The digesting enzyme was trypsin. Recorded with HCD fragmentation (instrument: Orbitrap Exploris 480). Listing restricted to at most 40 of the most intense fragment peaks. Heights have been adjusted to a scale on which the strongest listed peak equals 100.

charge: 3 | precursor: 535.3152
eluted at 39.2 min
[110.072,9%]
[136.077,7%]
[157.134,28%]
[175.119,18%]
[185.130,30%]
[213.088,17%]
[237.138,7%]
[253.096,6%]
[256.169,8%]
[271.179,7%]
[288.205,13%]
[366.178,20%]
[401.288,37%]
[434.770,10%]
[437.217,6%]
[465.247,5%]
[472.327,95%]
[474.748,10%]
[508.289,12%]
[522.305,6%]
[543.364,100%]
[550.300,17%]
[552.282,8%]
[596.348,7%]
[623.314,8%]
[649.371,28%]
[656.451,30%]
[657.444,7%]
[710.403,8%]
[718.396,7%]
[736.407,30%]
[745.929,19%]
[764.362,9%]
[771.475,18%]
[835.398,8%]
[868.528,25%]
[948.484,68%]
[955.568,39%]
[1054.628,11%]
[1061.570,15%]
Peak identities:
mz,ion
110.072,imm(H)
157.134,a2
175.119,y1
185.130,b2
213.088,internal PD
237.138,internal HV
253.096,internal DH
256.169,internal LAA
271.179,y2-NH3
288.205,y2
366.178,internal LDH
401.288,y3
434.770,y8²⁺
437.217,internal ALDH
465.247,internal LDHV
472.327,y4
474.748,b9²⁺
522.305,a5
543.364,y5
550.300,b5
596.348,y11²⁺
649.371,b6
656.451,y6
710.403,y13²⁺
718.396,b7-H2O
736.407,b7
745.929,y14²⁺
771.475,y7
868.528,y8
948.484,b9
955.568,y9
1054.628,y10
1061.570,b10
Leading candidate: LALDHVSPDLAALLR (99%)
Formula: C72H122N20O21
Calculated mass: 1602.9093 Da
Bonds covered: 13 of 14
From protein: Anti-anti-sigma factor (C3Y92_01655, A0A4P6HI31)
Measured neutral mass: 1602.924 Da